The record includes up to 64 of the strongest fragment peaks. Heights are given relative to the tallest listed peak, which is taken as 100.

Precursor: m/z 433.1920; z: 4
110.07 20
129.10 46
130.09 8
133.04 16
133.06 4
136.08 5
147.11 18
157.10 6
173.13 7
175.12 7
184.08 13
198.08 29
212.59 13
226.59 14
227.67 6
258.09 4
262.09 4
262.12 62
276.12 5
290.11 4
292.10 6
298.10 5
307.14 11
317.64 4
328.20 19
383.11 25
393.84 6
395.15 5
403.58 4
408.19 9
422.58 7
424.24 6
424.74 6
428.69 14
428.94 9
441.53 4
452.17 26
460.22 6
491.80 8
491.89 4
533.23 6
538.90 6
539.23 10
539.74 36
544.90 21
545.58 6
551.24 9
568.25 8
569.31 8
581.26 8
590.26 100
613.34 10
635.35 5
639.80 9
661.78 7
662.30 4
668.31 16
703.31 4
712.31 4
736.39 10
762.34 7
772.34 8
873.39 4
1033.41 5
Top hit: PC[Carbamidomethyl]HGVTC[Carbamidomethyl]RPQETC[Carbamidomethyl]K
Posterior probability: 0.99
Theoretical neutral mass: 1728.7494 Da; Mass error: -6.1 ppm; Share of listed intensity explained: 62%; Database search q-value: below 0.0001; From protein: IgGFc-binding protein (FCGBP, Q9Y6R7); Neutral mass: 1728.739 Da; Specificity: one end was not made by the enzyme; Order taken from the database: C7-R8, P9-E11
Matched peaks: 147.11 y(1); 307.14 y(2); 408.19 y(3); 762.34 y(6); 539.74 y(8)++; 590.26 y(9)++; 393.84 y(9)+++; 639.80 y(10)++; 668.31 y(11)++; 544.90 y(13)+++; 258.09 b(2); 395.15 b(3); 198.08 b(3)++; 452.17 b(4); 226.59 b(4)++; 551.24 b(5); 276.12 b(5)++; 661.78 b(11)++; 441.53 b(11)+++; 712.31 b(12)++; 129.10 y(1)-H2O; 130.09 y(1)-NH3; 290.11 y(2)-NH3; 581.26 y(9)-H2O++; 533.23 b(5)-H2O; 317.64 b(6)-H2O++; 703.31 b(12)-H2O++; 428.69 precursor-H2O++++; 428.94 precursor-NH3++++; 157.10 int. GV; 298.10 int. C[Carbamidomethyl]H; 110.07 immonium H; 133.04 immonium C(cam)

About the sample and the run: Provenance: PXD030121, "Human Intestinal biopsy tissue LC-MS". Taxon: Homo sapiens. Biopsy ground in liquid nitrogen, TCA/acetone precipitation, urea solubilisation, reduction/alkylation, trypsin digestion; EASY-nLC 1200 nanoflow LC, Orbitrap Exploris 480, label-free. Conditions of this sample: material: colon biopsy tissue; clinical group: severe ulcerative colitis; treatment: none (no infliximab history). The peptides result from digestion with trypsin. Note that the data were acquired on Orbitrap Exploris 480 with HCD fragmentation.